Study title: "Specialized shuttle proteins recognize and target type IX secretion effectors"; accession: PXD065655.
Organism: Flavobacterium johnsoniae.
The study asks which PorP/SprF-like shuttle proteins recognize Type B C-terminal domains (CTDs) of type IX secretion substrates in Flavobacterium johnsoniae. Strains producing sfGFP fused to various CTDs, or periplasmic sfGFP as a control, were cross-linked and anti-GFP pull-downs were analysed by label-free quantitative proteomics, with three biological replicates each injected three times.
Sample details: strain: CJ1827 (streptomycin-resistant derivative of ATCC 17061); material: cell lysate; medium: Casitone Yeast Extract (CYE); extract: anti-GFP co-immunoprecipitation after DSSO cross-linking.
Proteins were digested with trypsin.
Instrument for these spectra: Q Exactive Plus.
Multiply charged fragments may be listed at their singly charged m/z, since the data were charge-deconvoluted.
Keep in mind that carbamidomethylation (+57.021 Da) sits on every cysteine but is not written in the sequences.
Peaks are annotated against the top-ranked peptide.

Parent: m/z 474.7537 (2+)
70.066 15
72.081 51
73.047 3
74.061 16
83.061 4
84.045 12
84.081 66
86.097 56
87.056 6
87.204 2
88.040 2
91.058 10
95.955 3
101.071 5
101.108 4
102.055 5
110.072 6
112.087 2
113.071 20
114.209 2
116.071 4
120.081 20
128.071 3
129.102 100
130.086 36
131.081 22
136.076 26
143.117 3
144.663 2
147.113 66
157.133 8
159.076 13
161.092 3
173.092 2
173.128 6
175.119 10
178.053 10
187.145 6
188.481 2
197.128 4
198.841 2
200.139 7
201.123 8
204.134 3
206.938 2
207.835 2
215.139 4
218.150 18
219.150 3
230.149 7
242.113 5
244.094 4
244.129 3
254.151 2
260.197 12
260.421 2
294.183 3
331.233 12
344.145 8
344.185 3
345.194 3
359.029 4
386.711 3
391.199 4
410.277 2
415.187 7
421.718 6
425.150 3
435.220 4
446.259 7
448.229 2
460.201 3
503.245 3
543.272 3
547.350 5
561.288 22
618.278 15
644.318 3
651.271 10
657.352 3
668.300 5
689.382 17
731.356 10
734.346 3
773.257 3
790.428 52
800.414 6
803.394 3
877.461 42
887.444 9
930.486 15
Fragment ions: {"147.113": "y1 +K", "218.150": "y2 +A", "331.233": "y3 +L", "446.259": "y4 +D", "561.288": "y5 +D", "689.382": "y6 +K", "345.194": "y6(2+)", "790.428": "y7 +T", "877.461": "y8 +S", "159.076": "b2 +AS", "503.245": "b5 +TKD", "618.278": "b6 +D", "731.356": "b7 +L", "129.102": "y1-H2O", "130.086": "y1-NH3", "200.139": "y2-H2O", "201.123": "y2-NH3", "543.272": "y5-H2O", "386.711": "y7-H2O(2+)", "242.113": "b3-H2O", "131.081": "a2", "230.149": "int(TK)", "244.129": "int(KD)", "344.145": "int(DDL)", "460.201": "int(TKDD)", "74.061": "T immonium", "84.081": "K-NH3 immonium", "86.097": "L/I immonium", "88.040": "D immonium", "101.108": "K immonium"}
Hits: {"ASTKDDLAK": "99%"}
Matched intensity: 62%
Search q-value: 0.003
Peptide ends: one end was not made by the enzyme
Residues the ladder does not order: none